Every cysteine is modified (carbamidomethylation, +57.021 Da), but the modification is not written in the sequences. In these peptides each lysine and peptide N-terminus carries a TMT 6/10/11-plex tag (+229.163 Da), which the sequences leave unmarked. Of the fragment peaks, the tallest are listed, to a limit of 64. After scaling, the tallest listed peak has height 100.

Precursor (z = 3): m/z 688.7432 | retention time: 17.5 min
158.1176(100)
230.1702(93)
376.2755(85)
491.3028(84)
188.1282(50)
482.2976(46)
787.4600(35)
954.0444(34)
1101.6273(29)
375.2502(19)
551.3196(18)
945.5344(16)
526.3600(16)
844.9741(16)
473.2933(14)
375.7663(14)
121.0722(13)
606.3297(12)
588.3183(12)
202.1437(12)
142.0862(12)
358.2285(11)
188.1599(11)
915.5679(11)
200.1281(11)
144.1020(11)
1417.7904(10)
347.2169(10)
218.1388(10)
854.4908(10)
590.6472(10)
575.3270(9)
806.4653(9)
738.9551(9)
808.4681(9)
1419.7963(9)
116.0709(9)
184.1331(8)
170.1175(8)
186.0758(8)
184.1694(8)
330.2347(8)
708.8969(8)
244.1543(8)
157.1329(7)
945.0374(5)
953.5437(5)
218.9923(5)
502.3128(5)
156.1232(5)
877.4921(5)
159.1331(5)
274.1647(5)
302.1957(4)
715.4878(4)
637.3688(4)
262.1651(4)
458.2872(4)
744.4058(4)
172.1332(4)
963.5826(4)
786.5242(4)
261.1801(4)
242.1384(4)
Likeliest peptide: QKAEADKN(deam)DK
ID confidence: 99%
Also possible: n/a
Modified residues: deamidation on N8 | Formula: C78[13C]16H158N18[15N]4O28 | Error: +2.1 ppm | Matched intensity: 48% | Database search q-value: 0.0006 | Observed mass: 2063.208 Da
Peaks accounted for: 230.1702 is cleaved tag, 330.2347 is a1, 358.2285 is b1, 376.2755 is y1, 458.2872 is b4++, 473.2933 is y2-H2O, 482.2976 is y4++, 491.3028 is y2, 551.3196 is b6++, 575.3270 is y6++, 588.3183 is y3-H2O, 606.3297 is y3, 715.4878 is b2, 786.5242 is b3, 787.4600 is b8++, 844.9741 is b9++, 915.5679 is b4, 963.5826 is y4, 1101.6273 is b6

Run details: The sample is from Mus musculus. Sample conditions: strain: C57BL/6 background; material: tibialis anterior muscle; health: mixed: healthy and Duchenne muscular dystrophy models; multiplexed genotypes: wild type, mdx, mdx52 (3 mice each); fraction: IEF fraction 67. Enzyme: trypsin. Fragmentation by HCD; spectra measured on Q Exactive.